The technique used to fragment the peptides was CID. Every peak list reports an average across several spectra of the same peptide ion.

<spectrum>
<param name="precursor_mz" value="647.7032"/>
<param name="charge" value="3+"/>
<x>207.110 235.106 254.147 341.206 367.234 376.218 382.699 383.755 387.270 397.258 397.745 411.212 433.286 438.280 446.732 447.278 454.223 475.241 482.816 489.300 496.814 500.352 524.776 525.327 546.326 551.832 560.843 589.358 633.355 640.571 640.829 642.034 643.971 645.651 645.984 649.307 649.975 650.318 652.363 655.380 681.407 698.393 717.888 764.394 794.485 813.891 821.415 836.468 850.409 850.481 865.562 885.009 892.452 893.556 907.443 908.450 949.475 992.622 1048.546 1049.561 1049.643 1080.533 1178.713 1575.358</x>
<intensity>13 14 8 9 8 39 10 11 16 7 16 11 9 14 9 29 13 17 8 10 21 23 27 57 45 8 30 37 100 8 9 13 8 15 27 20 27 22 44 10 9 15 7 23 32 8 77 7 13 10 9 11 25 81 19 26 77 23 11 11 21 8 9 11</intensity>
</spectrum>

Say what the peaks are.
y4: 376.22
y5: 489.30
y6: 546.33
y7: 633.36
y8: 764.39
y8(2+): 382.70
y9: 821.42
y9(2+): 411.21
y10: 892.45
y10(2+): 446.73
y11: 949.48
y11(2+): 475.24
y12: 1048.55
y12(2+): 524.78
y19(2+): 885.01
b7: 681.41
b7(2+): 341.21
b8: 794.49
b8(2+): 397.75
b9: 893.56
b9(2+): 447.28
b10: 992.62
b10(2+): 496.81
b11: 1049.64
b11(2+): 525.33
b12(2+): 560.84
b13(2+): 589.36
b15(2+): 698.39
b3-H2O: 254.15
b9-H2O(2+): 438.28
b12-H2O(2+): 551.83
b16-H2O(2+): 717.89
a9: 865.56
precursor-NH3(3+): 642.03
y12 13C: 1049.56

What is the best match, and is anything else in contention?
1) ATVGPRVIVVGAGMSGISAAK (prob. 0.99)

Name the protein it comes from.
Polyamine oxidase 1 (MPAO1, O64411), residues 29 to 49.